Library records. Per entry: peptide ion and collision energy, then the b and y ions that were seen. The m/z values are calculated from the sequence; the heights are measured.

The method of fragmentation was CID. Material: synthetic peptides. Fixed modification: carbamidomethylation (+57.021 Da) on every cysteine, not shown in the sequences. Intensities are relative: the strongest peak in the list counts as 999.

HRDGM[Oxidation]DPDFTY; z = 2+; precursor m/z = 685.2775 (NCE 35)
283.129	60	y2
294.167	50	b2
364.643	40	b6++
409.194	30	b3
413.169	10	b7++
430.197	60	y3
470.683	210	b8++
544.217	400	b9++
545.224	20	y4
594.741	719	b10++
613.251	40	b5
642.277	629	y5
728.278	999	b6
757.304	10	y6
825.331	30	b7
940.358	210	b8
961.361	10	y8
1076.388	30	y9
1087.426	100	b9
1232.489	20	y10

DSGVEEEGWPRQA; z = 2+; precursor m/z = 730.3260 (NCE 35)
359.156	30	b4
374.215	20	y3
471.267	999	y4
488.199	20	b5
600.786	20	y10++
617.241	40	b6
621.773	10	b11++
629.297	40	y11++
657.347	80	y5
672.813	40	y12++
685.802	120	b12++
714.368	120	y6
746.284	40	b7
803.305	50	b8
843.411	70	y7
972.453	110	y8
989.385	629	b9
1086.438	20	b10
1101.496	120	y9
1242.539	40	b11

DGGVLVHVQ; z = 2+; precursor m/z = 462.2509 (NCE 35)
147.076	40	y1
173.056	30	b2
230.077	160	b3
246.145	30	y2
298.182	10	y5++
329.146	440	b4
347.716	30	y6++
376.227	50	y7++
383.204	200	y3
389.216	30	b8++
404.737	30	y8++
442.230	270	b5
482.272	410	y4
541.298	150	b6
595.356	999	y5
678.357	30	b7
694.425	70	y6
751.446	40	y7
777.425	40	b8

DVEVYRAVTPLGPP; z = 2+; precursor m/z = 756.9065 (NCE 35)
213.123	20	y2
270.145	60	y3
383.229	10	y4
443.214	20	b4
480.282	649	y5
565.796	20	b10++
581.329	869	y6
585.338	20	y11++
606.277	10	b5
622.338	30	b11++
649.859	20	y12++
650.848	40	b12++
680.398	30	y7
699.393	170	y13++
833.415	30	b7
907.536	60	y9
932.484	999	b8
1033.531	899	b9
1070.599	50	y10
1243.668	110	b11
1300.690	140	b12

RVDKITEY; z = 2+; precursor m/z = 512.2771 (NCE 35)
182.081	210	y1
256.177	30	b2
306.695	20	b5++
311.124	30	y2
357.219	50	b6++
371.204	220	b3
384.692	10	y6++
412.171	999	y3
421.740	519	b7++
499.299	150	b4
525.255	30	y4
612.383	340	b5
653.350	60	y5
713.430	220	b6
768.377	20	y6
842.473	120	b7
867.446	20	y7

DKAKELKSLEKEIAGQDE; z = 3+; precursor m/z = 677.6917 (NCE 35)
244.129	28	b2
263.087	141	y2
315.166	28	b3
391.146	14	y3
407.245	84	b7++
443.261	28	b4
448.167	70	y4
450.761	28	b8++
507.303	84	b9++
519.205	141	y5
571.824	70	b10++
572.304	113	b5
632.289	42	y6
635.872	99	b11++
685.388	56	b6
700.393	99	b12++
730.386	127	y13++
756.935	507	b13++
761.331	42	y7
792.454	704	b14++
794.907	56	y14++
813.483	113	b7
820.965	267	b15++
858.954	127	y15++
884.994	999	b16++
889.426	84	y8
894.473	394	y16++
900.515	28	b8
942.507	380	b17++
1013.599	28	b9
1018.469	42	y9
1131.553	28	y10
1142.642	28	b10
1218.585	56	y11

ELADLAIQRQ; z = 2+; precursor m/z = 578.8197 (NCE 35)
243.134	61	b2
303.178	475	y2
314.171	61	b3
364.724	49	y6++
422.238	61	y7++
429.198	73	b4
431.236	999	y3
457.756	73	y8++
505.785	244	b9++
514.298	122	y9++
542.282	341	b5
544.320	877	y4
613.319	305	b6
615.357	889	y5
726.403	317	b7
728.441	219	y6
843.468	195	y7
854.462	158	b8
914.505	244	y8
1010.563	353	b9

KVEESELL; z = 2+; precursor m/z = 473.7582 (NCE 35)
228.171	20	b2
243.632	10	b4++
245.186	170	y2
351.669	20	b6++
357.213	70	b3
374.229	30	y3
408.211	130	b7++
461.261	90	y4
486.256	80	b4
573.288	50	b5
590.303	60	y5
702.330	420	b6
719.346	40	y6
815.415	999	b7

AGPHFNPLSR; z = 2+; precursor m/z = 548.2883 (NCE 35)
175.119	30	y1
226.119	20	b3
262.151	50	y2
361.174	20	b7++
363.178	140	b4
367.203	20	y6++
375.235	30	y3
417.716	30	b8++
435.733	440	y7++
461.233	50	b9++
472.288	360	y4
484.259	999	y8++
510.246	320	b5
512.770	310	y9++
586.331	539	y5
624.289	260	b6
721.342	80	b7
733.399	939	y6
834.426	70	b8
870.458	390	y7
921.458	50	b9
967.511	20	y8

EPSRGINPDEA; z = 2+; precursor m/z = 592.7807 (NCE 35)
219.098	32	y2
227.103	32	b2
314.135	32	b3
334.124	16	y3
426.222	16	b8++
431.177	999	y4
470.236	32	b4
479.733	32	y9++
483.736	64	b9++
527.257	145	b5
528.259	113	y10++
545.220	419	y5
548.257	774	b10++
640.341	64	b6
658.304	32	y6
715.326	48	y7
754.384	161	b7
871.427	32	y8
966.464	48	b9

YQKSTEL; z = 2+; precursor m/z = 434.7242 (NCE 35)
132.102	80	y1
261.145	30	y2
292.129	480	b2
304.656	10	b5++
353.193	20	y6++
362.192	20	y3
369.177	330	b6++
420.224	30	b3
449.224	30	y4
507.256	20	b4
577.319	999	y5
608.304	50	b5
705.378	110	y6
737.346	410	b6